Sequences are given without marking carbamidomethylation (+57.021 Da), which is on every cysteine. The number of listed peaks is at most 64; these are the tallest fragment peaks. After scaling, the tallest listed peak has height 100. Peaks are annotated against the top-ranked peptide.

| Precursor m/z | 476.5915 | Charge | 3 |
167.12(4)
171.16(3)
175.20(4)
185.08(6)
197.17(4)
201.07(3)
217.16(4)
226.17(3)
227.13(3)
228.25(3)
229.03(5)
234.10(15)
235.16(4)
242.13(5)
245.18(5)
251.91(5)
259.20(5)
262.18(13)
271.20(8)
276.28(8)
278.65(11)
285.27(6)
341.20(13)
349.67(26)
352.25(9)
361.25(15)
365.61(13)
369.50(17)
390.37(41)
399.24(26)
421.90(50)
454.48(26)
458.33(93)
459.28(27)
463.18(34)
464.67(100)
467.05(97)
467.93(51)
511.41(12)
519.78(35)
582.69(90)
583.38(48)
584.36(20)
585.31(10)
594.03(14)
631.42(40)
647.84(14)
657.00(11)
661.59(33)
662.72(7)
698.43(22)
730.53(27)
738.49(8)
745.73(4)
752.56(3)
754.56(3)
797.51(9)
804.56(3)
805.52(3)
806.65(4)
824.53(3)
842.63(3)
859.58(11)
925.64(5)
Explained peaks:
- y2, 262.18
- y3^2, 167.12
- y4, 390.37
- y6, 631.42
- y7, 730.53
- y7^2, 365.61
- y8, 859.58
- b5^2, 285.27
- b6, 698.43
- b6^2, 349.67
- b7, 797.51
- b7^2, 399.24
- b8, 925.64
- b8^2, 463.18
- b9^2, 519.78
- y2-17, 245.18
- b8-18^2, 454.48
Candidates, best first: {"IRNNAEVQLGADK": 0.99}
Intensity explained: 28%; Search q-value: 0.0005; Residues whose order the peaks leave open: I1-A5, D12-K13

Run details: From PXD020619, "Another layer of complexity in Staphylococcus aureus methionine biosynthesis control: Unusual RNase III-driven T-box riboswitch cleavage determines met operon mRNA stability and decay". The sample derives from Staphylococcus aureus subsp. aureus str. Newman. The digestion used trypsin. Fragments were measured at unit resolution, so match them within 0.5 m/z.